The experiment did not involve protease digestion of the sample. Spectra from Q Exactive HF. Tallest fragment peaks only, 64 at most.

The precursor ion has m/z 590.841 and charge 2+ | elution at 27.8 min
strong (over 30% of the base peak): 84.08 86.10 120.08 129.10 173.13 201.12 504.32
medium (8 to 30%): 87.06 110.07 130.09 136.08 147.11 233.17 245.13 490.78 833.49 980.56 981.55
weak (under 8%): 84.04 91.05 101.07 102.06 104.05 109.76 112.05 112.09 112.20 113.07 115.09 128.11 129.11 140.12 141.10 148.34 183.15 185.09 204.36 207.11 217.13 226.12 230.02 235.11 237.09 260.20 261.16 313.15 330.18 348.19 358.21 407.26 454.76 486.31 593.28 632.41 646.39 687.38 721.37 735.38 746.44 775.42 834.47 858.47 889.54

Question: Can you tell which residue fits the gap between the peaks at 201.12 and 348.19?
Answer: The observed gap, 147.07, agrees with the residue mass of phenylalanine (F), 147.07.

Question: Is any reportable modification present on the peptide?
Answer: Modifications to report: none.

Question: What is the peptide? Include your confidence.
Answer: SLFSNKPFLK (99%)

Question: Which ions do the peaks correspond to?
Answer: {"imm. K-NH3": 84.08, "imm. L/I": 86.10, "imm. N": 87.06, "imm. F": 120.08, "y1-H2O": 129.10, "y1-NH3": 130.09, "y1": 147.11, "a2": 173.13, "b2": 201.12, "internal FS-CO": 207.11, "internal PF-CO": 217.13, "internal LF-CO": 233.17, "internal FS": 235.11, "internal PF": 245.13, "y2": 260.20, "internal LF": 261.16, "b3-H2O": 330.18, "b3": 348.19, "internal PFL": 358.21, "y3": 407.26, "y4-H2O": 486.31, "y8^2+": 490.78, "y4": 504.32, "y5": 632.41, "y7": 833.49, "y8": 980.56}

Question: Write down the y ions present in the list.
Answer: y1, y2, y3, y4, y5, y7 and y8.

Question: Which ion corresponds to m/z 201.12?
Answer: It is b2 at m/z 201.12: the first 2 residues (SL), charge 1+.

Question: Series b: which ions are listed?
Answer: b2 and b3.

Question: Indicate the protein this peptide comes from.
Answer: Histone-lysine N-methyltransferase ASH1L (ASH1L, Q9NR48), residues 674 to 683.